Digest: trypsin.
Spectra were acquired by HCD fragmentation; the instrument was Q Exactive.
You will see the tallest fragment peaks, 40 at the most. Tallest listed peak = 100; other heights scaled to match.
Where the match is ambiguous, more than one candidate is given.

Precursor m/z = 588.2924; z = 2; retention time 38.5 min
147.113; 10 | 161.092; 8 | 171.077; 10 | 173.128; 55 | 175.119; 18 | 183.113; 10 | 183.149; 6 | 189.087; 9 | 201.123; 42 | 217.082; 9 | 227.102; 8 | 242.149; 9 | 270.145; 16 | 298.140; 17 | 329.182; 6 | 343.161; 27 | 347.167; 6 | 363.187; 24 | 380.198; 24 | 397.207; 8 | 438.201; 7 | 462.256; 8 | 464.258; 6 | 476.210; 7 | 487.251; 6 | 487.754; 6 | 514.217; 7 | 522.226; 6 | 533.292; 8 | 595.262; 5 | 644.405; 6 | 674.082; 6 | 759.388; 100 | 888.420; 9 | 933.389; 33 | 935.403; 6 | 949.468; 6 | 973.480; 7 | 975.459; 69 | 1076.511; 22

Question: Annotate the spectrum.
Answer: y1 +K 147.113, y3 +SE 363.187, y4 +V 462.256, y5 +A 533.292, y7 +PE 759.388, y7^2 380.198, y9 +SE 975.459, y10 +T 1076.511, b2 +VT 201.123, b2-H2O 183.113, b3-H2O 270.145, a2 173.128, int TS-CO 161.092, int TS-H2O 171.077, int TS 189.087, int SE 217.082, int EP 227.102, int PEA 298.140, int PEAV 397.207

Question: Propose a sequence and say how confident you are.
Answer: VTSEPEAVSEK, confident

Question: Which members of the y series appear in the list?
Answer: y1, y3, y4, y5, y7, y9 and y10.